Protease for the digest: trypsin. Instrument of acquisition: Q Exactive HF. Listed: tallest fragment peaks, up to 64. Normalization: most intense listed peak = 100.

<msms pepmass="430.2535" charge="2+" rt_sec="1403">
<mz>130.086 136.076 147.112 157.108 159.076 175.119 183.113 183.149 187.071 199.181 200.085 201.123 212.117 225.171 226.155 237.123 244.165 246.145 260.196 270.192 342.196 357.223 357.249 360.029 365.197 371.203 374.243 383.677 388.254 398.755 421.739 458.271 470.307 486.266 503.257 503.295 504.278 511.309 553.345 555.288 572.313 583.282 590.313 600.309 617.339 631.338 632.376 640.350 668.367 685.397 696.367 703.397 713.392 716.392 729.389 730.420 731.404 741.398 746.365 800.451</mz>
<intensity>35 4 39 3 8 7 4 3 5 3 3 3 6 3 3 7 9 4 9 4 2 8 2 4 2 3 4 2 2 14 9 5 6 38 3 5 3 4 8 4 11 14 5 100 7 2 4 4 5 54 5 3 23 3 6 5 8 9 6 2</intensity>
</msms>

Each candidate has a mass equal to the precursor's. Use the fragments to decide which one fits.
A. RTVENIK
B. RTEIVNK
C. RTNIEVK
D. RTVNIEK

The answer is A, RTVENIK.

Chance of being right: 0.95
Assignments:
600.31,b5
685.40,a6
147.11,y1
486.27,b4
130.09,y1-NH3
713.39,b6
583.28,b5-NH3
572.31,a5
260.20,y2
421.74,precursor-NH3++
357.22,b3
458.27,a4
696.37,b6-NH3
183.11,int. TV-H2O
374.24,y3
703.40,y6
201.12,int. TV